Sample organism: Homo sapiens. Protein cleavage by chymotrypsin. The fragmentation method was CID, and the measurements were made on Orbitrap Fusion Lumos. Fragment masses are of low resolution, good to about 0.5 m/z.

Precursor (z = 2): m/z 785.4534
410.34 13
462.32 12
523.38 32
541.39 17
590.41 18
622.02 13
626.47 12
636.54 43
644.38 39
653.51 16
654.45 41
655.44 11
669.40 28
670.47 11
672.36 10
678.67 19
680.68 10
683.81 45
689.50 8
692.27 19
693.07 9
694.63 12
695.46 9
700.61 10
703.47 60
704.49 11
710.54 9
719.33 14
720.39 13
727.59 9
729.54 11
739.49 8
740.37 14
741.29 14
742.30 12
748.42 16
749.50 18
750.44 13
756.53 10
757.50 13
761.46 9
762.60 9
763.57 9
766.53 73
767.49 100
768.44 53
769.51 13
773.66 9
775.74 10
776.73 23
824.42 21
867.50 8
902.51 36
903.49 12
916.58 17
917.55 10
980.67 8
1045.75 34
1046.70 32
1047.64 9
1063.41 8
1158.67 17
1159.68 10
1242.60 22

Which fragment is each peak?
y3 at 462.32, y4 at 590.41, y5 at 703.47, y7 at 916.58, y8 at 1045.75, y8++ at 523.38, y9 at 1158.67, y10++ at 636.54, y11++ at 700.61, b6 at 654.45, b8 at 867.50, b9 at 980.67, a6 at 626.47, precursor-H2O++ at 776.73, b6 isotope at 655.44, y5 isotope at 704.49, y7 isotope at 917.55, y9 isotope at 1159.68

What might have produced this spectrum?
GLQILENVIKTRW, secure, 99%

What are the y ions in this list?
y3, y4, y5, y7, y8, y9, y10 and y11.

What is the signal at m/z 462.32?
The peak at m/z 462.32 is assigned to y3, which represents the last 3 residues (TRW), charge 1+.